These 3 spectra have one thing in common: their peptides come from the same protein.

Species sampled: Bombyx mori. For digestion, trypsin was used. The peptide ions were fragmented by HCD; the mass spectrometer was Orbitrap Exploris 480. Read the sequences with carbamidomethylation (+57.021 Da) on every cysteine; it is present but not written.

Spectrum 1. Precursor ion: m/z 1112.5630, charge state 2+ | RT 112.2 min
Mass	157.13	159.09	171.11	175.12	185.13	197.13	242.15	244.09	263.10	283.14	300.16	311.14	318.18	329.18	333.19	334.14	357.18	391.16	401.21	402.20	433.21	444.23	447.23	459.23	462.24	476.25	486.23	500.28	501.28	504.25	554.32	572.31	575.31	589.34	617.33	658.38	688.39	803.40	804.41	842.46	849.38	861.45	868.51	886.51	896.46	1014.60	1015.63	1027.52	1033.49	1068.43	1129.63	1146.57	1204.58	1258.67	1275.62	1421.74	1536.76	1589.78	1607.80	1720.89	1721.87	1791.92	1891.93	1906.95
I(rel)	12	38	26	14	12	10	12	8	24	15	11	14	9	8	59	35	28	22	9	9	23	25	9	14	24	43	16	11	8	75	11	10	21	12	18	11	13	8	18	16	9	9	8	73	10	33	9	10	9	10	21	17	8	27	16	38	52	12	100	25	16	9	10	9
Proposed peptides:
1. GIFDAIADYEDKPTLIEWK, 99%
Fragment assignments:
* 333.19 = y2
* 462.24 = y3
* 886.51 = y7
* 1014.60 = y8
* 1129.63 = y9
* 1258.67 = y10
* 1421.74 = y11
* 1536.76 = y12
* 1607.80 = y13
* 804.41 = y13 2+
* 1720.89 = y14
* 1791.92 = y15
* 896.46 = y15 2+
* 1906.95 = y16
* 1027.52 = y17 2+
* 171.11 = b2
* 318.18 = b3
* 433.21 = b4
* 504.25 = b5
* 617.33 = b6
* 803.40 = b8
* 1891.93 = b17
* 444.23 = y3-H2O
* 1589.78 = y13-H2O
* 486.23 = b5-H2O
* 476.25 = a5
* 589.34 = a6
* 157.13 = int. AI-CO
* 185.13 = int. AI
* 263.10 = int. FD
* 300.16 = int. DAI
* 334.14 = int. FDA
* 447.23 = int. IFDA
* 554.32 = int. PTLIE
* 159.09 = Imm-W

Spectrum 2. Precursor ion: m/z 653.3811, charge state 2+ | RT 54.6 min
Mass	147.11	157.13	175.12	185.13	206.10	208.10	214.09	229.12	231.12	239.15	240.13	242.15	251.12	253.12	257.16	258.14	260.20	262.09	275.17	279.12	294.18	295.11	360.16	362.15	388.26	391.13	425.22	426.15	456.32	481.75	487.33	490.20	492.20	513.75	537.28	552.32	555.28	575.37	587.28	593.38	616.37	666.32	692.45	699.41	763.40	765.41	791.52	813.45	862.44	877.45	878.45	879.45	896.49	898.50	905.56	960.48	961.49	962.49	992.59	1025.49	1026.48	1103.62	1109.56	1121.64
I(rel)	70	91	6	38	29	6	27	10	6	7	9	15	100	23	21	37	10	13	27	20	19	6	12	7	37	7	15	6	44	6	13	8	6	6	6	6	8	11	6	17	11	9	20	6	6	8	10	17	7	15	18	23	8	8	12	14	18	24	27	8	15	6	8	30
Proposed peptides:
1. AIESNVVHPVLK, 99%
Fragment assignments:
* 147.11 = y1
* 260.20 = y2
* 456.32 = y4
* 593.38 = y5
* 692.45 = y6
* 791.52 = y7
* 905.56 = y8
* 992.59 = y9
* 1121.64 = y10
* 185.13 = b2
* 1103.62 = y10-H2O
* 552.32 = y10-H2O 2+
* 157.13 = a2
Probable second peptide in the scan: MFM(+15.99)NM(+15.99)EVLQK [z=2] - y2 275.17, b2 279.12, y3 388.26, y4 487.33, y5 616.37, y6 763.40, y7 877.45

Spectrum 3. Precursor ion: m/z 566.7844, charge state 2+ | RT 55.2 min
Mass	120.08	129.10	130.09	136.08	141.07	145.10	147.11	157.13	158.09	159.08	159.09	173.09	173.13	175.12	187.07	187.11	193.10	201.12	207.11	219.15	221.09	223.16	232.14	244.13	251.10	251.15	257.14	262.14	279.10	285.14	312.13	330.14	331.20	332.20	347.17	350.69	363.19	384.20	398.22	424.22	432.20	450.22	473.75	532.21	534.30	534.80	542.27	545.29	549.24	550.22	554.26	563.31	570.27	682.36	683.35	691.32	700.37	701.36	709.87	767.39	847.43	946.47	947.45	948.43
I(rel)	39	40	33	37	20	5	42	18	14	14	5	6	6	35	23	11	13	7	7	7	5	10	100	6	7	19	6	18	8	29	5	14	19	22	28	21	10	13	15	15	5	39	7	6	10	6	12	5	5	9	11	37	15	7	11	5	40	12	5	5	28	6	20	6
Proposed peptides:
1. ADVFHLSTDK, 99%
Fragment assignments:
* 147.11 = y1
* 262.14 = y2
* 363.19 = y3
* 450.22 = y4
* 563.31 = y5
* 700.37 = y6
* 350.69 = y6 2+
* 847.43 = y7
* 424.22 = y7 2+
* 473.75 = y8 2+
* 187.07 = b2
* 570.27 = b5
* 683.35 = b6
* 129.10 = y1-H2O
* 130.09 = y1-NH3
* 244.13 = y2-H2O
* 545.29 = y5-H2O
* 682.36 = y6-H2O
* 159.08 = a2
* 542.27 = a5
* 384.20 = int. VFH
* 398.22 = int. FHL
* 120.08 = Imm-F

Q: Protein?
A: Mitochondrial genome maintenance exonuclease 1 (101746665, A0A8R1WLC6).

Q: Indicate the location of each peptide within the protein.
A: AIESNVVHPVLK (259-270), GIFDAIADYEDKPTLIEWK (273-291), ADVFHLSTDK (343-352).

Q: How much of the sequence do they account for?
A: 41 of 394 residues; coverage 10%.